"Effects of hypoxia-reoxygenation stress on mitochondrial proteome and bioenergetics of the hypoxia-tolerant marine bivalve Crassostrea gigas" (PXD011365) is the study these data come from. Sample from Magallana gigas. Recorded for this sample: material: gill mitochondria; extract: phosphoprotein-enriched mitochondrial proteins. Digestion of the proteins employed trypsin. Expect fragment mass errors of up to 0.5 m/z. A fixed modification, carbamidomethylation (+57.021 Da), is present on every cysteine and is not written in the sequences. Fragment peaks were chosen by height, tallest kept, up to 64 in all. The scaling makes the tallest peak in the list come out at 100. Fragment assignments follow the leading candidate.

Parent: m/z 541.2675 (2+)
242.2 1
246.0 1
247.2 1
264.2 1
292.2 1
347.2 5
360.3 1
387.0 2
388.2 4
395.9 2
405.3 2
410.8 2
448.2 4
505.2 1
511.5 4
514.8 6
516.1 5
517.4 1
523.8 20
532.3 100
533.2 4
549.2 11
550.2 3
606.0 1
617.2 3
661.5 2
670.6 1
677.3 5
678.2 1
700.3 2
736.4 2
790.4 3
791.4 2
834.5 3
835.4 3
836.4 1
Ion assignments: 347.2 (y3), 448.2 (y4), 549.2 (y5), 677.3 (y6), 790.4 (y7), 395.9 (y7++), 405.3 (b3), 388.2 (b3-NH3), 617.2 (b5-NH3), 532.3 (p-H2O++), 550.2 (y5 isotope), 678.2 (y6 isotope), 791.4 (y7 isotope)
Ranked matches:
1. QYLQTTGDR, probability 99%
Chemical formula: C45H72N14O17 | Theoretical neutral mass: 1080.5200 Da